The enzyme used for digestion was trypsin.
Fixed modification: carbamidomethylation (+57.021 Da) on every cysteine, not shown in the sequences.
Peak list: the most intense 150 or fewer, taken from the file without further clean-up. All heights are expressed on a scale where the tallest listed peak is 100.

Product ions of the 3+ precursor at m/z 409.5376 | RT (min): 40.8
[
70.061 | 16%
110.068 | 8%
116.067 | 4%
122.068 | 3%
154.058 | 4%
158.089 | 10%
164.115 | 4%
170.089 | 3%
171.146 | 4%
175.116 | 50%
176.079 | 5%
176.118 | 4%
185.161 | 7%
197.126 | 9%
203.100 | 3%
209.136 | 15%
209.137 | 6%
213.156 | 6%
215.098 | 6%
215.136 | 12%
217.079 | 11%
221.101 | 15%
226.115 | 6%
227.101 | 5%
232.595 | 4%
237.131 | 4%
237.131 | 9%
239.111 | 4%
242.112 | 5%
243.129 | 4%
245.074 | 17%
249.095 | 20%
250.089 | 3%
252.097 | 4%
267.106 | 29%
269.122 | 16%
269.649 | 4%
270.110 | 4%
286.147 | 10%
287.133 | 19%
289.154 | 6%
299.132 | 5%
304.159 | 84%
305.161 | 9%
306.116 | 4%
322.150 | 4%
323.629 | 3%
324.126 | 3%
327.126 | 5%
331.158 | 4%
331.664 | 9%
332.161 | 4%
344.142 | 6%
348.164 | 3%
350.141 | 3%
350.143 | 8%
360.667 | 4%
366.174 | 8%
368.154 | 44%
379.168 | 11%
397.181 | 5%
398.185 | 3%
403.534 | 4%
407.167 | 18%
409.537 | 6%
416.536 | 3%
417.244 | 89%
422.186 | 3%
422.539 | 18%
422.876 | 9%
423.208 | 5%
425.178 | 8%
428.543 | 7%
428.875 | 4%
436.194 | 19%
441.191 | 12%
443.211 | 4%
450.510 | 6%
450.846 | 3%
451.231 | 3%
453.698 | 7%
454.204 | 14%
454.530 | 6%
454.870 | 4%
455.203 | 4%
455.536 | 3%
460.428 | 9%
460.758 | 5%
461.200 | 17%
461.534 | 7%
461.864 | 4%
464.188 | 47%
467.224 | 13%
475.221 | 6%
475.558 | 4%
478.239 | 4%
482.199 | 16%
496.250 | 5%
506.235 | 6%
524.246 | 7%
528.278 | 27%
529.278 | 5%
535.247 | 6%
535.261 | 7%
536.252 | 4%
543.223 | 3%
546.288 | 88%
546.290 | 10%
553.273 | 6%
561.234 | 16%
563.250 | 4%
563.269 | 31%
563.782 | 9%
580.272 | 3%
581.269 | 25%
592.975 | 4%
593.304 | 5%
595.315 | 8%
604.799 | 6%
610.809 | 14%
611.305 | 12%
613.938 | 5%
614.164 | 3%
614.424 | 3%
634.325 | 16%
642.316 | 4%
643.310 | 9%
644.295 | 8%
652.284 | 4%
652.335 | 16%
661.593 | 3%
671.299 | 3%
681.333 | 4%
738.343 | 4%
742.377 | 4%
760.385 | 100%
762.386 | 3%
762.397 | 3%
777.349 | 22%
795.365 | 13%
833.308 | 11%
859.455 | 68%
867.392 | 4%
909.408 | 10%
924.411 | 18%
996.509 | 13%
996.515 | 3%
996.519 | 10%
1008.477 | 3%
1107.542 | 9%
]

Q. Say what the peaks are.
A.
* 110.068 = H immonium
* 158.089 = y1-NH3
* 175.116 = y1
* 176.118 = y1 13C
* 203.100 = a2
* 209.137 = int HV-CO
* 217.079 = int DE-CO
* 237.131 = int HV
* 239.111 = int EH-CO
* 245.074 = int DE
* 249.095 = int EH-H2O
* 267.106 = int EH
* 286.147 = y2-H2O
* 287.133 = y2-NH3
* 304.159 = y2
* 305.161 = y2 13C
* 322.150 = y5-H2O^2
* 331.158 = y5^2
* 344.142 = int VDE
* 348.164 = int EHV-H2O
* 350.143 = b3-H2O
* 366.174 = int EHV
* 368.154 = b3
* 403.534 = parent-H2O^3
* 409.537 = parent^3
* 417.244 = y3
* 443.211 = int VVDE
* 451.231 = int HVVD
* 467.224 = b4
* 528.278 = y4-H2O
* 529.278 = y4-H2O 13C
* 546.288 = y4
* 563.269 = y9^2
* 643.310 = y5-H2O
* 644.295 = y5-NH3
* 681.333 = b6
* 742.377 = y6-H2O
* 760.385 = y6
* 859.455 = y7
* 996.509 = y8
* 1107.542 = y9-H2O

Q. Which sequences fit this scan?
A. TEHVVDEIER (0.99)

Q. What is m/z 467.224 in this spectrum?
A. Ion b4 is the peak at m/z 467.224: the first 4 residues (TEHV), charge 1+.